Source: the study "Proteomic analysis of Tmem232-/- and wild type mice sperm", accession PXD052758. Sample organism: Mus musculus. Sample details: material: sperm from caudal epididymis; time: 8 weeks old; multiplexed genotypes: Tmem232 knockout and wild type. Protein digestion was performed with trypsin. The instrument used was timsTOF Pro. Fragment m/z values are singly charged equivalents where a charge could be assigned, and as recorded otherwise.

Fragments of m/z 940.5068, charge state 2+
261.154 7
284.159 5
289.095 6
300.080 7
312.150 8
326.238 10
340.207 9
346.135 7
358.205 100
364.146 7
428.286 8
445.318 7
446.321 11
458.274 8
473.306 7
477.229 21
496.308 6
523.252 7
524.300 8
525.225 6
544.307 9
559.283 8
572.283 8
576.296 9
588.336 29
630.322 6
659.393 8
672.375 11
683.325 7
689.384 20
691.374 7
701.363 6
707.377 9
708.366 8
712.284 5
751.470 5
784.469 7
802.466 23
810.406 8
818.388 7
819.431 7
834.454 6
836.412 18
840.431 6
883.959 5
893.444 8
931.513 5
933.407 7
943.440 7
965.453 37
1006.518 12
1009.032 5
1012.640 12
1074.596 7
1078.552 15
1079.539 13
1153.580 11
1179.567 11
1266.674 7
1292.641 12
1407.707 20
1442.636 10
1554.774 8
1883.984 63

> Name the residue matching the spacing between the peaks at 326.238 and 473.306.
The gap equals 147.068 and corresponds to phenylalanine (F), which has a residue mass of 147.068.

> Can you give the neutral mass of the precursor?
(m/z − 1.00728) × 2 = 1878.999 Da.

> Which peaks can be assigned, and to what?
y2 +NK	261.154
y3 +P	358.205
y5 +SV	544.307
y6 +Y	707.377
y7 +E	836.412
y8 +E	965.453
y12	1407.707
y13 +F	1554.774
y15^2 +VL	883.959
b3 +IVL	326.238
b4 +F	473.306
b5 +D	588.336
b6 +T	689.384
b7 +L	802.466
a4	445.318
SVP internal	284.159
FDT-H2O internal	346.135
FDT internal	364.146
LFDT internal	477.229

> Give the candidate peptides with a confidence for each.
#1 IVLFDTLLEEYSVPNK (prob. 0.99)